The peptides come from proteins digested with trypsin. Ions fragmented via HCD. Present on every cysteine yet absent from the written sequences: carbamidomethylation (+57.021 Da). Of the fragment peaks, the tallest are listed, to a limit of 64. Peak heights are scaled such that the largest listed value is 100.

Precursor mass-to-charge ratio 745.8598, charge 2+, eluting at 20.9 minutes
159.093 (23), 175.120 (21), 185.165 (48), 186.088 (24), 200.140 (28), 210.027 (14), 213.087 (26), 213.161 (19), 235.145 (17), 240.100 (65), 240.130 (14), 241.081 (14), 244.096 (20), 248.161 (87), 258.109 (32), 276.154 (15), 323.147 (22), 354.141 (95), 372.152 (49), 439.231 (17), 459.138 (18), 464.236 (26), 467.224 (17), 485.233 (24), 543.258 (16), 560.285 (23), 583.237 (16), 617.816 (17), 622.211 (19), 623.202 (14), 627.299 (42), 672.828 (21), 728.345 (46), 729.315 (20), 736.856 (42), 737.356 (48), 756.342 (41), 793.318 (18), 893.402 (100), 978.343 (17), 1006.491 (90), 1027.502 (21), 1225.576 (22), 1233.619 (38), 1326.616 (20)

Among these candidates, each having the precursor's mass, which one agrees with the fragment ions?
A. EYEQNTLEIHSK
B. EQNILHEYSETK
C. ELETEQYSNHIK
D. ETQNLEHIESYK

Option B, EQNILHEYSETK.

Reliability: 0.99
Fragment annotation: 248.161 y(2); 464.236 y(4); 627.299 y(5); 756.342 y(6); 893.402 y(7); 1006.491 y(8); 560.285 y(9)++; 1233.619 y(10); 258.109 b(2); 372.152 b(3); 485.233 b(4); 672.828 y(11)-NH3++; 240.100 b(2)-H2O; 241.081 b(2)-NH3; 354.141 b(3)-H2O; 467.224 b(4)-H2O; 736.856 prec-H2O++; 543.258 internal LHEY; 737.356 prec-H2O++ isotope